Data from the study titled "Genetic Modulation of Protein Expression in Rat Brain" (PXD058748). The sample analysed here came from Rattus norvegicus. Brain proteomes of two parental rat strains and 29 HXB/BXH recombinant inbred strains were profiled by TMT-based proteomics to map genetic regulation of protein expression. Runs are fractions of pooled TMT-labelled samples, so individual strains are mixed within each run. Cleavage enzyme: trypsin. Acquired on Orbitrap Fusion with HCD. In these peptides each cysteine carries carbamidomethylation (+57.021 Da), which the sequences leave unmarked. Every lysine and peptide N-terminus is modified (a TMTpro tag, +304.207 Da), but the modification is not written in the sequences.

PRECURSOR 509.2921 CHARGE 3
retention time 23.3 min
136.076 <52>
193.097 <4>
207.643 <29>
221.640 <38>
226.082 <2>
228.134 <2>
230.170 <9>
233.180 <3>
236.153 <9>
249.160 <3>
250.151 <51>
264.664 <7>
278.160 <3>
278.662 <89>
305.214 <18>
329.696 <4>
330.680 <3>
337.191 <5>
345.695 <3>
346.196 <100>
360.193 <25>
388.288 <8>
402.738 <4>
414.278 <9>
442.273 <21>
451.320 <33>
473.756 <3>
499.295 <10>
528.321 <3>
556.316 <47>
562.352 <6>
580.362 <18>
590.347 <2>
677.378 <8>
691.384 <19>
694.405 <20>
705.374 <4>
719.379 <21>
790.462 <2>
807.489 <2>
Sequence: HGGYLNEK
Estimated confidence: 99%
Other candidates: nothing close
Molecular formula: C56[13C]14H110N14[15N]4O19
Error: -0.1 ppm
Matched intensity: 71%
Protein: SPARC-like protein 1 (Sparcl1, P24054)
Residues: 515-522
Ions assigned:
278.662	b3^2
136.076	imm. Y
250.151	b2^2
556.316	b3
221.640	b1^2
451.320	y1
360.193	b4^2
442.273	b1
719.379	b4
694.405	y3
691.384	a4
305.214	intact tag
580.362	y2
499.295	b2
414.278	a1
677.378	y3-17
562.352	y2-18
528.321	a3
473.756	b6^2
790.462	y4-17
228.134	internal LN
807.489	y4